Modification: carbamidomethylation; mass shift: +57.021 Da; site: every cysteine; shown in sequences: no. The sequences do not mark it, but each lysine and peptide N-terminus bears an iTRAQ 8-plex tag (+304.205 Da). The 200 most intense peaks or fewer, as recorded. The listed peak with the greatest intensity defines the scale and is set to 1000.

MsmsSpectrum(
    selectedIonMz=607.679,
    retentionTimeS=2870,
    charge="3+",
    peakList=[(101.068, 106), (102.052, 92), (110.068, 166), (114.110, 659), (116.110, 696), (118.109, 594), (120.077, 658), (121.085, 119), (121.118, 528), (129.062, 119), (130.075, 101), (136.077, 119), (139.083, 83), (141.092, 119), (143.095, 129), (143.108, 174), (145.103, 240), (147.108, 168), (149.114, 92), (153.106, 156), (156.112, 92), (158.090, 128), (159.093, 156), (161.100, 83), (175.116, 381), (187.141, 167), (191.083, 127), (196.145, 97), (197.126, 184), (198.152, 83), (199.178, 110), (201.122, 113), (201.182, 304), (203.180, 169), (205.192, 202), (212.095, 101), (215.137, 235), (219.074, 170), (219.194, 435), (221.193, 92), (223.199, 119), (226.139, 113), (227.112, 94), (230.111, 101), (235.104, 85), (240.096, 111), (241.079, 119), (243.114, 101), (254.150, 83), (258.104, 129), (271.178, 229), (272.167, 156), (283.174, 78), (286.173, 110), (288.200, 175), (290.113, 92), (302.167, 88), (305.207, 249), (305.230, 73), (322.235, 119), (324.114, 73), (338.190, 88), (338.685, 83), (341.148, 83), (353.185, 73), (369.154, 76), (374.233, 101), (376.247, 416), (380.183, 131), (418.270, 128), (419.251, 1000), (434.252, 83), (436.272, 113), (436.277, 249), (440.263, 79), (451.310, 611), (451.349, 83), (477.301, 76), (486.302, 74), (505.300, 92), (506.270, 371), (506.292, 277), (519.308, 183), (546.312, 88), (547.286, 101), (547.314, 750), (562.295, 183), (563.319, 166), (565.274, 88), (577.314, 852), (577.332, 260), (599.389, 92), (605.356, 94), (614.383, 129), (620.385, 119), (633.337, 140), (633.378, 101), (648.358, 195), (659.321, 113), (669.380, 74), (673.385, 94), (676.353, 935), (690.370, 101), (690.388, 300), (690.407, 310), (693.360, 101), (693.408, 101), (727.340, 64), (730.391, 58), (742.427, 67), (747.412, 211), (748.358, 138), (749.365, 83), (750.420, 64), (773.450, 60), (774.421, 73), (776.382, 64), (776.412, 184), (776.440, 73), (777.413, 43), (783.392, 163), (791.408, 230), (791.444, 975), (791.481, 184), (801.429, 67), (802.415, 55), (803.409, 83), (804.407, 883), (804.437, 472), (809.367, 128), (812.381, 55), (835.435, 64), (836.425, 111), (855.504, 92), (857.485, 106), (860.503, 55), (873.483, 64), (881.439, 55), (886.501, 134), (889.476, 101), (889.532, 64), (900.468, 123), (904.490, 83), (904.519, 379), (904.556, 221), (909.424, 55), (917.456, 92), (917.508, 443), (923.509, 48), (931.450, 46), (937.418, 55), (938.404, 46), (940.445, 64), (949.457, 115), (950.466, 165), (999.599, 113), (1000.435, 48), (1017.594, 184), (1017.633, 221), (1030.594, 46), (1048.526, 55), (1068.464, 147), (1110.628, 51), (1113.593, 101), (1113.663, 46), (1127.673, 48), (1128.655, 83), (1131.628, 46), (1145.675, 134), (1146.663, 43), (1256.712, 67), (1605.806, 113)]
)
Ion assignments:
419.251,b1+
791.444,y7+
676.353,b3+
804.407,b4+
577.314,y5+
547.314,b2+
116.110,tag reporter
114.110,tag reporter
118.109,tag reporter
121.118,tag reporter
917.508,b5+
175.116,y1+
904.519,y8+
506.270,y4+
690.388,y6+
305.207,tag ion
215.137,internal LT
271.178,y2-NH3+
648.358,a3+
197.126,internal LT-H2O
776.412,a4+
1017.594,y9+
519.308,a2+
288.200,y2+
187.141,internal LT-CO
1145.675,y10+
886.501,y8-H2O+
258.104,internal QE
158.090,y1-NH3+
900.468,b5-NH3+
999.599,y9-H2O+
659.321,b3-NH3+
240.096,internal QE-H2O
286.173,internal TLA
230.111,internal QE-CO
693.360,y12-NH3++
1113.593,b7-H2O+
290.113,internal ASM
1128.655,y10-NH3+
774.421,y7-NH3+
1256.712,y11-H2O+
1131.628,b7+
777.413,a4+ isotope
Best match: NQEQLLTLASMLR (very high, 99%)
Molecular formula: C71[13C]7H137N22[15N]O24S; Matched intensity: 45%; From protein: Heme binding protein 2 (HEBP2, A0ABI7X0X7); Position in protein: 151-163; Precursor neutral mass: 1820.015 Da; Stretches of unproven order: S10-M11

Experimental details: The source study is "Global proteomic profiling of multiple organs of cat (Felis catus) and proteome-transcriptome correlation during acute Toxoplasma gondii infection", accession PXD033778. The sample originates from Felis catus. Recorded for this sample: time: 7 days post-infection. Digestion of the proteins employed trypsin. For these measurements the instrument was TripleTOF 5600.